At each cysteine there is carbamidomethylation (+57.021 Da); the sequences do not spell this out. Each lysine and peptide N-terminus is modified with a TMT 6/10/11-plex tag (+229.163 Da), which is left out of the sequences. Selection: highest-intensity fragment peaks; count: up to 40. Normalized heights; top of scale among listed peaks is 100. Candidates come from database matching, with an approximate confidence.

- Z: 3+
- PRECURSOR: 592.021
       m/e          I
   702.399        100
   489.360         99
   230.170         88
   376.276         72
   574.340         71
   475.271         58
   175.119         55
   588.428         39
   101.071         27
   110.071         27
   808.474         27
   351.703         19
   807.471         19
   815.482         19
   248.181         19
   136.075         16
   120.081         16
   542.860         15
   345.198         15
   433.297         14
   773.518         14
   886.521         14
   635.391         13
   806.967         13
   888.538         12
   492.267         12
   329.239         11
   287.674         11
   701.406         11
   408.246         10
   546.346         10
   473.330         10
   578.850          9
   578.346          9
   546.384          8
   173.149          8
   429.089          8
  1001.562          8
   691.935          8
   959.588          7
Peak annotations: 376.276 = y1 +K; 489.360 = y2 +L; 588.428 = y3 +V; 888.538 = y6 +DGQ; 475.271 = b3 +SSA; 574.340 = b4 +V; 702.399 = b5 +Q; 815.482 = b6 +L; 886.521 = b7 +A; 546.346 = a4; 101.071 = imm Q; 230.170 = cleaved tag
Sequence: SSAVQLADGQVLK 0.99
Modifications: only the fixed ones
Theoretical neutral mass: 1773.0402 Da
Backbone bonds with an ion: 8 of 12
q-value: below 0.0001
Measured neutral mass: 1773.041 Da
Order not shown by the fragments: S1-A3, D8-Q10

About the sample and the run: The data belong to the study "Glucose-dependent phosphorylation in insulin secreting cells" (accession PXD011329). The material is from Rattus norvegicus. The sample: strain: INS-1E; material: cell lysate; medium: Krebs-Ringer bicarbonate HEPES buffer; multiplexed conditions: high glucose 16.7 mM and low glucose 2.5 mM at 5, 30 and 60 min. Peptides were generated by digestion with trypsin. Mass spectrometer: LTQ Orbitrap Elite.